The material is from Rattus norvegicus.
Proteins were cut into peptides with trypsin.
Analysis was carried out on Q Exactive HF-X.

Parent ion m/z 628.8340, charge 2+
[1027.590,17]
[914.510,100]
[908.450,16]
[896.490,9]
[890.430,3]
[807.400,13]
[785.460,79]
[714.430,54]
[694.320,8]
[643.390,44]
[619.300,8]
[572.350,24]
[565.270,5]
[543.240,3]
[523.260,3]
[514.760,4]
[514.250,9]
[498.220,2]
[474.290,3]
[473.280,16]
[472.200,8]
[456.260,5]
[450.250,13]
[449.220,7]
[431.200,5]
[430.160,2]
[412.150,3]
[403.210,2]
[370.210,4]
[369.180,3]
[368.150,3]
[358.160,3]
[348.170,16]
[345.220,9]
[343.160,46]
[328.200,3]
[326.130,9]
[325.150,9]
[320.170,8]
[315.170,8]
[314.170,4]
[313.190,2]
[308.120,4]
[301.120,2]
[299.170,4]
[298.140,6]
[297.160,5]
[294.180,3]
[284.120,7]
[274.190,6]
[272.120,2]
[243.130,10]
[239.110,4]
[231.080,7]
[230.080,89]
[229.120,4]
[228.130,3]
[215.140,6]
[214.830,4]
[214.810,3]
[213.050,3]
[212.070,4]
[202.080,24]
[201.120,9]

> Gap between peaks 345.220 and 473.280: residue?
For a gap of 128.060, the match is glutamine (Q), with residue mass 128.059.

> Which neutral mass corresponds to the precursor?
The neutral mass is 1255.653 Da, from (m/z − 1.00728) × 2.

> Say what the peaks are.
y2	274.190
y3	345.220
y4	473.280
y5	572.350
y6	643.390
y7	714.430
y8	785.460
y9	914.510
y10	1027.590
b2	230.080
b3	343.160
b4	472.200
b5	543.240
y3-NH3	328.200
y4-NH3	456.260
y9-H2O	896.490
b2-H2O	212.070
b2-NH3	213.050
b3-H2O	325.150
b3-NH3	326.130
a2	202.080
a3	315.170
int DI	229.120
int AVQ	299.170
int IEA	314.170
int DIE	358.160
int AAVQ	370.210

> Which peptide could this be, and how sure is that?
- NDIEAAAVQAVR: firm

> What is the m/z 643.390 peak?
That's y6 at m/z 643.390, in other words the last 6 residues (AVQAVR), charge 1+.

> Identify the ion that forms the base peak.
You are looking at y9 at m/z 914.510, which corresponds to the last 9 residues (EAAAVQAVR), charge 1+.

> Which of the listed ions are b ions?
b2, b3, b4 and b5.

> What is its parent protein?
GDH/6PGL endoplasmic bifunctional protein (H6pd, A6IUC4), residues 575 to 586.